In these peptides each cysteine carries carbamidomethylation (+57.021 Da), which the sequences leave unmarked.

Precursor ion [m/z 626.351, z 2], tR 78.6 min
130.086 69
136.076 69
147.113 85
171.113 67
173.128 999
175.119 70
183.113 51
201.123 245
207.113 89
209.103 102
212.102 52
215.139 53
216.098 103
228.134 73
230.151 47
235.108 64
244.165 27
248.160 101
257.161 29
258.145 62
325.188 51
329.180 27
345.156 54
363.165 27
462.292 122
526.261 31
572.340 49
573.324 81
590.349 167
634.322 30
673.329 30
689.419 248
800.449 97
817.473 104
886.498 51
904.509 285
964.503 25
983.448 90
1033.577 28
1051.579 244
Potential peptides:
1. SIFSQVQTLTK [0.99]
Bonds covered: 8 of 10; Order taken from the database: S1-I2, T8-L9
Matched peaks:
- 147.113: y1
- 248.160: y2
- 462.292: y4
- 590.349: y5
- 689.419: y6
- 817.473: y7
- 904.509: y8
- 1051.579: y9
- 201.123: b2
- 130.086: y1-NH3
- 230.151: y2-H2O
- 572.340: y5-H2O
- 573.324: y5-NH3
- 800.449: y7-NH3
- 886.498: y8-H2O
- 183.113: b2-H2O
- 173.128: a2
- 207.113: int. FS-CO
- 215.139: int. TL
- 216.098: int. SQ
- 228.134: int. QV
- 235.108: int. FS
- 329.180: int. VQT
- 345.156: int. FSQ-H2O
- 363.165: int. FSQ

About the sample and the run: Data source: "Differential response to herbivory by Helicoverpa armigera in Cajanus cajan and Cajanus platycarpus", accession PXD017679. Organism: Cajanus cajan. Recorded for this sample: material: leaf. The protease here was trypsin. The instrument used was Q Exactive HF.